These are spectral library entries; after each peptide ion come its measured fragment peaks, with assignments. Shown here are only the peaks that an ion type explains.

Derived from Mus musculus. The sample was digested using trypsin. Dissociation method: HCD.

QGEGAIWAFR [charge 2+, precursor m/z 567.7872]
-----
84.0450 / 228 = immonium E-H2O
86.0969 / 999 = immonium L/I
101.0714 / 181 = a1
102.0553 / 234 = immonium E
120.0809 / 577 = immonium F
175.1190 / 474 = y1
355.1238 / 400 = b4-NH3
393.2230 / 289 = y3
426.1599 / 202 = b5-NH3
558.7827 / 660 = precursor-H2O^2
579.3040 / 662 = y4
692.3849 / 318 = y5
820.4474 / 249 = y7
-----
Posterior probability: 0.99